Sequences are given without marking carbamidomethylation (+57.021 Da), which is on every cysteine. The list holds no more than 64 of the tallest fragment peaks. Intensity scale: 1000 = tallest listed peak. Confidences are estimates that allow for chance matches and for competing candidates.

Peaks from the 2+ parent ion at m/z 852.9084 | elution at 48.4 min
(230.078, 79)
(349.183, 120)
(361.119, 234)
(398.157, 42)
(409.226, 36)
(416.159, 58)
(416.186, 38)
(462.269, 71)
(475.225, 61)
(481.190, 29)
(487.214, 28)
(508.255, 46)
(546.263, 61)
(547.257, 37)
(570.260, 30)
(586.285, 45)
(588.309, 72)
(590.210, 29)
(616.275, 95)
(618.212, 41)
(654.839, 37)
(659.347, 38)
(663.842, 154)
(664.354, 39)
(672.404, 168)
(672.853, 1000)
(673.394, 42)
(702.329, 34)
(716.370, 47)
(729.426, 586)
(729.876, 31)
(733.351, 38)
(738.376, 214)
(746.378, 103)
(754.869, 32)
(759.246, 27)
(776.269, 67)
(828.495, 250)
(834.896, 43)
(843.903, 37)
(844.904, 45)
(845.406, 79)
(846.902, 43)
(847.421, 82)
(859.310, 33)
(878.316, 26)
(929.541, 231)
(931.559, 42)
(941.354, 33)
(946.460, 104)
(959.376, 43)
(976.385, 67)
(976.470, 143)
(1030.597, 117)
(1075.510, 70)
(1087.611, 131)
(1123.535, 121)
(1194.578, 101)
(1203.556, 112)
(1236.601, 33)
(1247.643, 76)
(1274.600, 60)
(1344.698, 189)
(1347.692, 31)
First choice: NDMPCGTTVGPIISSR [0.65] or NDMPCGTTVGPILSSR [0.35]
The I/L forms fit the peaks equally well.
Marked peaks (best match): 230.078 b_2, 349.183 y_3, 361.119 b_3, 416.159 PCGT internal, 462.269 y_4, 590.210 a_5, 616.275 PCGTTV internal, 618.212 b_5, 663.842 y_13-H2O 2+, 672.404 y_6, 672.853 y_13 2+, 729.426 y_7, 738.376 y_14 2+, 759.246 b_7-NH3, 776.269 b_7, 828.495 y_8, 843.903 precursor-H2O 2+, 859.310 b_8-H2O, 929.541 y_9, 976.385 b_9, 1030.597 y_10, 1087.611 y_11, 1247.643 y_12, 1344.698 y_13

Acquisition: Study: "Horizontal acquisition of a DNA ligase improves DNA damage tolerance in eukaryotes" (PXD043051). The sample derives from Adineta vaga. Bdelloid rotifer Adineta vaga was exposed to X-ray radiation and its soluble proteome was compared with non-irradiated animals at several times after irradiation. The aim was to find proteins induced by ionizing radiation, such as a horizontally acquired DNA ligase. The sample: material: whole animal soluble protein extract. The protease here was trypsin. Instrument of acquisition: timsTOF Pro.